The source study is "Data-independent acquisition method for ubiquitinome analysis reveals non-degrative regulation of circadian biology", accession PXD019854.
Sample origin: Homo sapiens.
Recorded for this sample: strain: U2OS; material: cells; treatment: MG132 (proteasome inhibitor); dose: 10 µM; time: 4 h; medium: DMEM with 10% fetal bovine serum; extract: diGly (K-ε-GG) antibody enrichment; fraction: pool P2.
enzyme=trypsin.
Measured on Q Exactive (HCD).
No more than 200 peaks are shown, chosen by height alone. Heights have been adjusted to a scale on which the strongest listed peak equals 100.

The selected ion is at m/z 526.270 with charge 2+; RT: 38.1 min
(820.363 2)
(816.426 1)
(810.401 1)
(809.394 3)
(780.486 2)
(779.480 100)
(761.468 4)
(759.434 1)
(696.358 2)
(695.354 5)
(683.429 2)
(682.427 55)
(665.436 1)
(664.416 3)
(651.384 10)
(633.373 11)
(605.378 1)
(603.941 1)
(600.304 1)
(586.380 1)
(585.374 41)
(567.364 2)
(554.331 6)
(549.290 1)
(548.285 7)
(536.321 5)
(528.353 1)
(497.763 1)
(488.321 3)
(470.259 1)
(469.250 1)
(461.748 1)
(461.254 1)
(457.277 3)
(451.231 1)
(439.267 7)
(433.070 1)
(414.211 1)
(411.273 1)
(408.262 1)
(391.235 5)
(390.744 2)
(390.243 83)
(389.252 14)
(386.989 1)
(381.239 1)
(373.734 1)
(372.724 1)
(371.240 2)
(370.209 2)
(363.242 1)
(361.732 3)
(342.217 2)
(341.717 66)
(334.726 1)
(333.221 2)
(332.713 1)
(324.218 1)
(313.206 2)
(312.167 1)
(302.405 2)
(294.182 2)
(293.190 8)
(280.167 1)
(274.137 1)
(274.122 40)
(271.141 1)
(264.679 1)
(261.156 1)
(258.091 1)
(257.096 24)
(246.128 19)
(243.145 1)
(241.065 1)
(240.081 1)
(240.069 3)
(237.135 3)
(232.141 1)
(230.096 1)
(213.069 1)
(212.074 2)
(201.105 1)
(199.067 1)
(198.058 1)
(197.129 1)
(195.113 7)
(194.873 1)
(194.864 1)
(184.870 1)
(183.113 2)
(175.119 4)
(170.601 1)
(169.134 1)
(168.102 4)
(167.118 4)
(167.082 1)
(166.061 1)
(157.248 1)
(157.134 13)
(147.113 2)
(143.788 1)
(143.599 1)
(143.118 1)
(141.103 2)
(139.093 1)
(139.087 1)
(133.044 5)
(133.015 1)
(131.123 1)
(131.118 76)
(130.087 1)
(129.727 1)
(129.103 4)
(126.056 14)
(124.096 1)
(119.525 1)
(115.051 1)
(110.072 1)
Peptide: K(+114.04)NFPFER 0.90
Mods: a diglycine remnant of ubiquitin on K1 | Calculated monoisotopic mass: 1050.5247 Da | Explained intensity: 3% | Protein match: U5 small nuclear ribonucleoprotein 200 kDa helicase (SNRNP200, O75643) | Position in protein: 1146-1152 | Neutral mass: 1050.525 Da | Residues the ladder does not order: F5-E6
Explained peaks: y1 = 175.119 | y3 = 451.231 | y4 = 548.285 | y4+i = 549.290 | y5 = 695.354 | y5+i = 696.358 | y6 = 809.394 | y6+i = 810.401